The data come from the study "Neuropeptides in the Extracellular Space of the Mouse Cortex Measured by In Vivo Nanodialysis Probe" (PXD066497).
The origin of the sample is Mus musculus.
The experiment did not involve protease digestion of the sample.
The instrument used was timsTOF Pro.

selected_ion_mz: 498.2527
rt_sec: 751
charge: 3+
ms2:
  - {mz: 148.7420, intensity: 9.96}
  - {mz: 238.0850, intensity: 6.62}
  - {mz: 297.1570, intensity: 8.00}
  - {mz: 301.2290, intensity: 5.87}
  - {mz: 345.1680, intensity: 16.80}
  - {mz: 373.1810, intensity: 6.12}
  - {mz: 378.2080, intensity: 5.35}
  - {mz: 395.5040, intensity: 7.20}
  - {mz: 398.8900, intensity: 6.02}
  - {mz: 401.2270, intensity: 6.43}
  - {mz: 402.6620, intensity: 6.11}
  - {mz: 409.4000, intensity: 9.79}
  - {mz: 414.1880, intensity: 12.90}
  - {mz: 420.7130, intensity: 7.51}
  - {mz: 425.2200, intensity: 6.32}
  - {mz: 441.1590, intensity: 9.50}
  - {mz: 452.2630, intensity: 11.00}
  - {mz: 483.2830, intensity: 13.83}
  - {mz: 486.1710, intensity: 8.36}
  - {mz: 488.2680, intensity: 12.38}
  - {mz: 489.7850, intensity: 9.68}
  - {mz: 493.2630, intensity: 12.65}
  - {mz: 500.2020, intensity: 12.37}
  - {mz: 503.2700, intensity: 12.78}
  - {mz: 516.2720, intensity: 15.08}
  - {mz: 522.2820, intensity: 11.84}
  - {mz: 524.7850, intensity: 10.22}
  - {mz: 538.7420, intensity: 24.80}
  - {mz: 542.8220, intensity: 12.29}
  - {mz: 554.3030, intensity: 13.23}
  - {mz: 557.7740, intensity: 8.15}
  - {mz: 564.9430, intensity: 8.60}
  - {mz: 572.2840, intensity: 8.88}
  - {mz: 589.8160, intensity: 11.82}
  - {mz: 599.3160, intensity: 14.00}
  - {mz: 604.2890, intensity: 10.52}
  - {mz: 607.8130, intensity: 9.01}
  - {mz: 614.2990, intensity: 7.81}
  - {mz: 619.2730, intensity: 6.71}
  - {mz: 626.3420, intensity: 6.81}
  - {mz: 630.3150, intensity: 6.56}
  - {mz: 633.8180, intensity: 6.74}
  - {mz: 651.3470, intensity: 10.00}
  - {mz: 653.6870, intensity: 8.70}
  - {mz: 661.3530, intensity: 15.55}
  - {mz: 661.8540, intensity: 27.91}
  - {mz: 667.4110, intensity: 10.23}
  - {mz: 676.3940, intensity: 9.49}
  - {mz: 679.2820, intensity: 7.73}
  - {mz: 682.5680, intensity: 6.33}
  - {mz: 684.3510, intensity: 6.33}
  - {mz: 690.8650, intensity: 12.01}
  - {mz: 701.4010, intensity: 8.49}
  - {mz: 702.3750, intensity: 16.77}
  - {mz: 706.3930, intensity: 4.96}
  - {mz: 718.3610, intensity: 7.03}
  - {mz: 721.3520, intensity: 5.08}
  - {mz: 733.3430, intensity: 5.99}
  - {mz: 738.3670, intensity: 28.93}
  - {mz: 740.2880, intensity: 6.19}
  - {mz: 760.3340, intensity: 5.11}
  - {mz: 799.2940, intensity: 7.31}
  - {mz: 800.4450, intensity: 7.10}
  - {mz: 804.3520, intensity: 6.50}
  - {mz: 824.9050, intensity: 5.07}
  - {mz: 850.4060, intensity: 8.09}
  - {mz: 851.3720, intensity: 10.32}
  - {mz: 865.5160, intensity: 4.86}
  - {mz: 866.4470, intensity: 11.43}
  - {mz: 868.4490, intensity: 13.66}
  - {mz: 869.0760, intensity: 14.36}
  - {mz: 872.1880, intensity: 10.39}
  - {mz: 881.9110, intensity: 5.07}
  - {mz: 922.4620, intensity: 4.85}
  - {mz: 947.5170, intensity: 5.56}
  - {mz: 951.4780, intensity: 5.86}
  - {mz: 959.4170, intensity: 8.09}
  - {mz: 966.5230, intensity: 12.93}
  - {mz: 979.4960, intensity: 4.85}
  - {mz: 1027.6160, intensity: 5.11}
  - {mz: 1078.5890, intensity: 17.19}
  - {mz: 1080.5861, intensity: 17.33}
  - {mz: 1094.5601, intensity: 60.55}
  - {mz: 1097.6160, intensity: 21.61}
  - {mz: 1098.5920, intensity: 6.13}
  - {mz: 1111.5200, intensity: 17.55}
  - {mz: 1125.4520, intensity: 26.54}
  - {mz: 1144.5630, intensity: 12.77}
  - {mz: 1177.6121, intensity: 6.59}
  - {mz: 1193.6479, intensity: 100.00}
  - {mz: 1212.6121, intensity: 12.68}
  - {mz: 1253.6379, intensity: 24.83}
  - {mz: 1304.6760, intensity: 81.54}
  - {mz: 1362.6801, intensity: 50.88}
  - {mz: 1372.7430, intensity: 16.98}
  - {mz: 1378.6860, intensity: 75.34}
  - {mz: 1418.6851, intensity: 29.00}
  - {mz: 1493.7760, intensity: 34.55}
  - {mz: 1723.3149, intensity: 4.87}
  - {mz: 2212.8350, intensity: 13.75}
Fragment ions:
522.2820	y4+
651.3470	y5+
738.3670	y6+
866.4470	y7+
1094.5601	y9+
1193.6479	y10+
661.3530	y11++
718.3610	y13++
378.2080	b8++
721.3520	y6-NH3+
425.2200	y7-NH3++
947.5170	y8-H2O+
1304.6760	y11-NH3+
Possible peptides:
- GGGQVEVKSEKLDF - 0.90
Chemical formula: C65H105N17O23; Precursor mass error: -13.8 ppm; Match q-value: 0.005; Neutral mass: 1491.736 Da; Order not fixed by the main ion series: E6-V7, K11-F14